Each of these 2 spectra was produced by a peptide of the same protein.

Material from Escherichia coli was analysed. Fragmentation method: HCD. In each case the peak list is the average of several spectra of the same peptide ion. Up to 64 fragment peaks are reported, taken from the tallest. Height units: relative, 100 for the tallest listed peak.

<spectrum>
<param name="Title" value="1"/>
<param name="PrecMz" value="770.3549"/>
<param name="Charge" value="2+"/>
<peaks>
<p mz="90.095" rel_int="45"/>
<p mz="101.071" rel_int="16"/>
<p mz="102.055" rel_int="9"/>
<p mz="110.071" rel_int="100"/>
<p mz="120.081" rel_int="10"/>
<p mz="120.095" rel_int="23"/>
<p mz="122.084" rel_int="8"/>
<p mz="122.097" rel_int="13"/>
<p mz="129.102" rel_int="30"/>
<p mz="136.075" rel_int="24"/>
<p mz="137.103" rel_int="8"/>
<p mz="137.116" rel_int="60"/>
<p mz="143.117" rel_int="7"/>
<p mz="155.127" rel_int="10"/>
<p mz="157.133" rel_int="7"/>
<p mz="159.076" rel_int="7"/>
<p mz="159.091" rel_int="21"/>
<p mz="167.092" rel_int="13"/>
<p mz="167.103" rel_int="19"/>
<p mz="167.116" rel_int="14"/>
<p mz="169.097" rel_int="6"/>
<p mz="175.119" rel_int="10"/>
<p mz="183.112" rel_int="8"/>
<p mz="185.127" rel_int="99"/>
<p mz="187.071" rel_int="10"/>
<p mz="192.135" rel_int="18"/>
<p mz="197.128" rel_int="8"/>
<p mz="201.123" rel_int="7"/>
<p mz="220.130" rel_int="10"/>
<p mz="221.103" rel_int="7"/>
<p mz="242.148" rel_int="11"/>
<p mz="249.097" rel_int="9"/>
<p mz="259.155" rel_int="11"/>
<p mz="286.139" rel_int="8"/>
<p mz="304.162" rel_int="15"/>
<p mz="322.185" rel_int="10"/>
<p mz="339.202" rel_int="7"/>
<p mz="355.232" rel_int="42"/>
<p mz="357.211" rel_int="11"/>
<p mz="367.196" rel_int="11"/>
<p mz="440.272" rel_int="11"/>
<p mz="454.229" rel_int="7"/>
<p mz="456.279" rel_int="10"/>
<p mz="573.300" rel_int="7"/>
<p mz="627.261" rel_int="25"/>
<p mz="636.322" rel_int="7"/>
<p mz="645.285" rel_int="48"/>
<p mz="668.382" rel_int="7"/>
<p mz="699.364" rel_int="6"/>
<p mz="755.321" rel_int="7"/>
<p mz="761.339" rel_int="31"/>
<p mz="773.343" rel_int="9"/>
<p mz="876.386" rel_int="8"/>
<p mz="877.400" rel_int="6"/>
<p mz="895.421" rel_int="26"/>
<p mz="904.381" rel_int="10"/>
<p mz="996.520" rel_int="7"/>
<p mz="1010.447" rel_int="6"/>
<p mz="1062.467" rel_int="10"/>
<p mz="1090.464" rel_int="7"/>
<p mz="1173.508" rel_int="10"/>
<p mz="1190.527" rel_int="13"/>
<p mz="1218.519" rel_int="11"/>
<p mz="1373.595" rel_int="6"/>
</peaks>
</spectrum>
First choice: R(+10)AEYDQMWQHR(+10)
P(correct): 0.99
Annotated peaks:
* 185.127 = y1
* 322.185 = y2
* 636.322 = y4
* 895.421 = y6
* 1010.447 = y7
* 1173.508 = y8
* 1373.595 = y10
* 367.196 = b3
* 645.285 = b5
* 773.343 = b6
* 904.381 = b7
* 1090.464 = b8
* 1218.519 = b9
* 167.116 = y1-H2O
* 339.202 = a3
* 876.386 = a7
* 1062.467 = a8
* 1190.527 = a9
* 101.071 = Q immonium
* 102.055 = E immonium
* 110.071 = H immonium
* 136.075 = Y immonium
* 159.091 = W immonium
* 877.400 = a7 13C

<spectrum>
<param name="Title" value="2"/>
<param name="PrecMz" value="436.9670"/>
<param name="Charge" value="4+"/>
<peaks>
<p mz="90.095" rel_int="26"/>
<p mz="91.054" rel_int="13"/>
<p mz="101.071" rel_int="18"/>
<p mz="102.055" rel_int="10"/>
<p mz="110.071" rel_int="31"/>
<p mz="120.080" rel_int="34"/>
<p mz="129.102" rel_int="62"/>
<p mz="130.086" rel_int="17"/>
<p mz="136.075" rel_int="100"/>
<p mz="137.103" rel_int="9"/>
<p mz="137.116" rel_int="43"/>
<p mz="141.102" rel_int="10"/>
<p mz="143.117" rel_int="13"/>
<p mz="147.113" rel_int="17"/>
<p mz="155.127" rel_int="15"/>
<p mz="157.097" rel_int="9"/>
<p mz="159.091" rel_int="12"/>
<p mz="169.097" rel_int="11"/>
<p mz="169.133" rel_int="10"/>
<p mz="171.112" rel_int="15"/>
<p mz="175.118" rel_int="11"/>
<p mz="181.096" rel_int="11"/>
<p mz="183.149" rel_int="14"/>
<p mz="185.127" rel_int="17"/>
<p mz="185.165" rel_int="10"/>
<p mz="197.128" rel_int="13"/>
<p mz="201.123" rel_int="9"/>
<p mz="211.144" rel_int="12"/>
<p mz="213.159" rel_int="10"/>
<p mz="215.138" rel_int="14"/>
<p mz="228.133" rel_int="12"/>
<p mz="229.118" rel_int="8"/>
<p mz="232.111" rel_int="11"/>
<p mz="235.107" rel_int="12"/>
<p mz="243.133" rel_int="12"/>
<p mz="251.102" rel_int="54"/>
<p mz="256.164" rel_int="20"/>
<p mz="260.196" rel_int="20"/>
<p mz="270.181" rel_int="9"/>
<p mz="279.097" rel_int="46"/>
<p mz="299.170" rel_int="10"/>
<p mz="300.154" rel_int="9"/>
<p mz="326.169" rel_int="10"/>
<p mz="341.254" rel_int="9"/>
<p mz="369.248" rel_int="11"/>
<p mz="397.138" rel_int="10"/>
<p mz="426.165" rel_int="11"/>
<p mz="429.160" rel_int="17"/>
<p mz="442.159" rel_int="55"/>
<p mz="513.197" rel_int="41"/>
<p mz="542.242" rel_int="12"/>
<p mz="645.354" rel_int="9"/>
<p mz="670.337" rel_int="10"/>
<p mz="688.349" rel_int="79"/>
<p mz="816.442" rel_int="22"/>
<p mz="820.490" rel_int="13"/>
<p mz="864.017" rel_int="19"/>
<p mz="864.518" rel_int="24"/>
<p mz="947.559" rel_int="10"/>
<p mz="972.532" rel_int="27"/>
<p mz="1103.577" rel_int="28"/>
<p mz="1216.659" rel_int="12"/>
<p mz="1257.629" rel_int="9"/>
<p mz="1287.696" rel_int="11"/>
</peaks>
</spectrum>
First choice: DYYAIM(ox)GVKPTDDLK
P(correct): 0.99
Annotated peaks:
* 147.113 = y1
* 260.196 = y2
* 688.349 = y6
* 816.442 = y7
* 972.532 = y9
* 279.097 = b2
* 442.159 = b3
* 513.197 = b4
* 129.102 = y1-H2O
* 130.086 = y1-NH3
* 670.337 = y6-H2O
* 251.102 = a2
* 429.160 = int(PTDD)
* 542.242 = int(PTDDL)
* 136.075 = Y immonium

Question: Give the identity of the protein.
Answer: Curved DNA-binding protein (cbpA, P36659).

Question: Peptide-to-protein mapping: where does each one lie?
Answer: DYYAIMGVKPTDDLK (5-19), RAEYDQMWQHR (62-72).

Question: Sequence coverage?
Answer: Coverage 8% (26/306 residues).